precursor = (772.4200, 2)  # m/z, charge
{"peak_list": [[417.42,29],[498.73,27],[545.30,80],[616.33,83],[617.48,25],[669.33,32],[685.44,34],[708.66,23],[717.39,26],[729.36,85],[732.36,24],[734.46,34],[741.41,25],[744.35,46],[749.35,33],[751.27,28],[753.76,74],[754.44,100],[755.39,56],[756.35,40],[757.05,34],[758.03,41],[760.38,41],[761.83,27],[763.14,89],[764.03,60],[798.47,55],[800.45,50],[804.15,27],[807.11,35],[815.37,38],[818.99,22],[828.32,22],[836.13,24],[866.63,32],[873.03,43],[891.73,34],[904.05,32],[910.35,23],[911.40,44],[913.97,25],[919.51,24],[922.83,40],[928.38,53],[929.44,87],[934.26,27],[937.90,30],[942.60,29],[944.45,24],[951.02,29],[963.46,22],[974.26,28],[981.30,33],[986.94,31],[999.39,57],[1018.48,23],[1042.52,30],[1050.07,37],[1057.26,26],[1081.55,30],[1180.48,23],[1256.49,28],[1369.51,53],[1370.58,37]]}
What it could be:
1) ALESTIEAIAQEIR [confident]
Modifications: none
Theoretical neutral mass: 1542.8253 Da
Precursor mass error: +0.1 ppm
Intensity explained: 29%
Cleavages seen: 7 of 13
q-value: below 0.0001
Source protein: FERM domain-containing protein (BEMITA_LOCUS13243, A0A9P0AKE5)
Residues: 1867-1880
Protein's organism: Bemisia tabaci
Matched peaks: 545.30 (y4) | 616.33 (y5) | 617.48 (y5 13C) | 729.36 (y6) | 744.35 (b7) | 763.14 (p-H2O++) | 800.45 (y7) | 815.37 (b8) | 910.35 (b9-H2O) | 928.38 (b9) | 929.44 (y8) | 1042.52 (y9) | 1256.49 (b12)

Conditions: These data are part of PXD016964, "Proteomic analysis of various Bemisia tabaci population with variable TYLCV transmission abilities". Sample source (organism): Bemisia tabaci. The digestion used trypsin. Instrument of acquisition: LTQ Orbitrap Velos. Fragment masses are of low resolution, good to about 0.5 m/z.